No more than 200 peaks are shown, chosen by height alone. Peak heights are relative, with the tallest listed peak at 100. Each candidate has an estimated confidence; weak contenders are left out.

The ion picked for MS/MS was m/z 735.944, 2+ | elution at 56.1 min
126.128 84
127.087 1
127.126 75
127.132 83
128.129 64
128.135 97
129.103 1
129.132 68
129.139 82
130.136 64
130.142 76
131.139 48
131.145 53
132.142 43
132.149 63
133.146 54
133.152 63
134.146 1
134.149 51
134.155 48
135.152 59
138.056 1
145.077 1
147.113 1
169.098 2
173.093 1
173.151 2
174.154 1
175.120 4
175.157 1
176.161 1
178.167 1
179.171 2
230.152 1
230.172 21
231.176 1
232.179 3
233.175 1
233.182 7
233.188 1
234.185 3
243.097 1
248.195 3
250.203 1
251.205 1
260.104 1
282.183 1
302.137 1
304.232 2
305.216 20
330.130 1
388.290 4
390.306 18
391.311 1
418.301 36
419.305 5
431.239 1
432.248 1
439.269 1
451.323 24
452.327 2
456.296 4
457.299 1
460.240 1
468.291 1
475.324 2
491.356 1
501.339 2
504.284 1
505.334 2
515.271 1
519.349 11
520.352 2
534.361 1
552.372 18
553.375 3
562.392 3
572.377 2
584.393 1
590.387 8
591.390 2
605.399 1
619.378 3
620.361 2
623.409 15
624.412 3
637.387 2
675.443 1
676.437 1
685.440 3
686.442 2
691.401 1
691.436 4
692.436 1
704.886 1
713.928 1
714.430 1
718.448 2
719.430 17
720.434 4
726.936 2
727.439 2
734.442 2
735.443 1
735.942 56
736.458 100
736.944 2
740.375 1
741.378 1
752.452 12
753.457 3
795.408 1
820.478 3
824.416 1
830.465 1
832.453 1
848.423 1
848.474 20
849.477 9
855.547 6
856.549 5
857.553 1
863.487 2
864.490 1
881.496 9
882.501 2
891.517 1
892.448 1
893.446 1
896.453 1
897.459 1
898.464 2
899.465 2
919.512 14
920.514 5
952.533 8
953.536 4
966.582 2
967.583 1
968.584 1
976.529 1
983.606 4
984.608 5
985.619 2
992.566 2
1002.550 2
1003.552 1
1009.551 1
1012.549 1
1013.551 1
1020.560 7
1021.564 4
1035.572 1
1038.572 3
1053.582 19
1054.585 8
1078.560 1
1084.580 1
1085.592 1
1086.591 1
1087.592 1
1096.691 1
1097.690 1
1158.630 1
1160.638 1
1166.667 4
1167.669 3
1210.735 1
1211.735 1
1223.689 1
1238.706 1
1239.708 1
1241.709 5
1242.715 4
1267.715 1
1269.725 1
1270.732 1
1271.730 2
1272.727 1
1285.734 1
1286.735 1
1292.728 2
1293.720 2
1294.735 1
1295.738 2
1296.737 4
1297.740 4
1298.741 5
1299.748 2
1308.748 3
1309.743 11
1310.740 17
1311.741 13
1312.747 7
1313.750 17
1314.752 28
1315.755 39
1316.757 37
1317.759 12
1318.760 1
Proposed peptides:
* [+304.2071]-ITAEEATK[+304.2071] [confident, 99%]
PTMs: a TMTpro tag on the N-terminus and a TMTpro tag on K8 | Intensity explained: 76% | Cleavages seen: 7 of 7 | Observed mass: 1469.873 Da | Order not shown by the fragments: none
Ions assigned:
128.135	reporter
126.128	reporter
127.132	reporter
129.139	reporter
130.142	reporter
127.126	reporter
129.132	reporter
128.129	reporter
130.136	reporter
132.149	reporter
133.152	reporter
135.152	reporter
735.942	precursor^2+
133.146	reporter
131.145	reporter
134.149	reporter
134.155	reporter
131.139	reporter
132.142	reporter
418.301	b1
451.323	y1
305.216	intact tag
848.474	b5
1053.582	y7
390.306	a1
552.372	y2
719.430	b4
623.409	y3
919.512	b6
752.452	y4
519.349	b2
881.496	y5
849.477	b5 M+1
952.533	y6
590.387	b3
1054.585	y7 M+1
1020.560	b7
920.514	b6 M+1
419.305	b1 M+1
1021.564	b7 M+1
691.436	a4
720.434	b4 M+1
953.536	y6 M+1
624.412	y3 M+1
553.375	y2 M+1
753.457	y4 M+1
820.478	a5
562.392	a3
452.327	y1 M+1
572.377	b3-18
882.501	y5 M+1
992.566	a7
520.352	b2 M+1
726.936	precursor-18^2+
591.390	b3 M+1
863.487	y5-18
1002.550	b7-18
501.339	b2-18
734.442	y4-18
727.439	precursor-18^2+ M+1
891.517	a6
735.443	y4-18 M+1
1035.572	y7-18
692.436	a4 M+1
173.093	internal TA
302.137	internal TAE
330.130	internal AEE
391.311	a1 M+1
134.146	reporter
534.361	y2-18
432.248	y5-18^2+
605.399	y3-18
491.356	a2
864.490	y5-18 M+1
830.465	b5-18
1003.552	b7-18 M+1

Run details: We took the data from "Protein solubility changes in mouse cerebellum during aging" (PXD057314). organism=Mus musculus. Sample details: run type: fraction series; material: cerebellum; fraction: 64. The digest was prepared with trypsin. Data were collected with HCD fragmentation on Orbitrap Exploris 480.